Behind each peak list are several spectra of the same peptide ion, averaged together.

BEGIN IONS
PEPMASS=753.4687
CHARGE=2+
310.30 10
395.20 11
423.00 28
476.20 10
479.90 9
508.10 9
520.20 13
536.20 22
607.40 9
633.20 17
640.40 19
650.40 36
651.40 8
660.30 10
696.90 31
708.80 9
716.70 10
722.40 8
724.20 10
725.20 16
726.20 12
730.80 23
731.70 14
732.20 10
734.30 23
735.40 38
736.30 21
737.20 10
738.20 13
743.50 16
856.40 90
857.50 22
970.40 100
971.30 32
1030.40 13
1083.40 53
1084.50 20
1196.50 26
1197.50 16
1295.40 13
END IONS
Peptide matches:
* LPVLLNPVAIEISK	confident, 99%
Mods: none; Calculated monoisotopic mass: 1504.9229 Da; Matched intensity: 66%; Protein match: Uncharacterized protein C162.02c (SPCC162.02c, O74419); Protein positions: 533-546; Protein's organism: Schizosaccharomyces pombe
Fragment ions: 395.20 is a4, 423.00 is b4, 476.20 is y4, 508.10 is a5, 536.20 is b5, 633.20 is b6-NH3, 650.40 is b6, 651.40 is b6+i, 660.30 is y6, 696.90 is y13²⁺, 856.40 is y8, 857.50 is y8+i, 970.40 is y9, 971.30 is y9+i, 1030.40 is b10, 1083.40 is y10, 1084.50 is y10+i, 1196.50 is y11, 1197.50 is y11+i, 1295.40 is y12

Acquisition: Sampled organism(s): Schizosaccharomyces pombe. The technique used to fragment the peptides was CID. Low-resolution MS/MS; allow 0.5 m/z on fragment masses.